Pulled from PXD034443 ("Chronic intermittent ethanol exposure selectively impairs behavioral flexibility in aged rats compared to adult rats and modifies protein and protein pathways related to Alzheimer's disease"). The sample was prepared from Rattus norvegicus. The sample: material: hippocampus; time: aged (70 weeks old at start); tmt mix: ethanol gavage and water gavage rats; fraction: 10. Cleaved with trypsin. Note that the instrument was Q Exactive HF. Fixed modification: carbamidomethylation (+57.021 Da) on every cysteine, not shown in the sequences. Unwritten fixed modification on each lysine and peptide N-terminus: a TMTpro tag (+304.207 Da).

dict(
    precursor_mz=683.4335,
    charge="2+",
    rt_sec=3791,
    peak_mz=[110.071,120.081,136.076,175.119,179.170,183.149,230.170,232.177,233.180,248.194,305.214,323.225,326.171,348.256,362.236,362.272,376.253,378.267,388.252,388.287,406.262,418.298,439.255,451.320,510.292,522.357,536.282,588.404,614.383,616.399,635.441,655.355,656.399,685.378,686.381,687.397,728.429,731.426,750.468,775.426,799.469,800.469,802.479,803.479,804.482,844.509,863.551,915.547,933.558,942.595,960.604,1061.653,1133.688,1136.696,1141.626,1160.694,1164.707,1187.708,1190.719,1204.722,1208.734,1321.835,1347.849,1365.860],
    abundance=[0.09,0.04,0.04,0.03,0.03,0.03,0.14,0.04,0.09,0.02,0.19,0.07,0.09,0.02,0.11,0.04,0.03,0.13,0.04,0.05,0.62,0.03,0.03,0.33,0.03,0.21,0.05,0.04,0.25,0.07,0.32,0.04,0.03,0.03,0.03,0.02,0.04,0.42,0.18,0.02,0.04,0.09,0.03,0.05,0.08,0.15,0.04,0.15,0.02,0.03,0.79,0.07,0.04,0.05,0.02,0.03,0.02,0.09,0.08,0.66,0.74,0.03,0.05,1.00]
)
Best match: TPLDIAK
Probability correct: 60%
Other possibilities: TPLDLAK, probability 40%
I/L variants: identical fragment masses.
Measured neutral mass: 1364.852 Da
Assigned peaks for the first candidate:
305.214: tag ion
326.171: internal PLD
378.267: a_1
406.262: b_1
439.255: internal PLDI
451.320: y_1
510.292: internal PLDIA
522.357: y_2
588.404: a_3
616.399: b_3
635.441: y_3
731.426: b_4
750.468: y_4
844.509: b_5
863.551: y_5
915.547: b_6
942.595: y_6-H2O
960.604: y_6
1365.860: precursor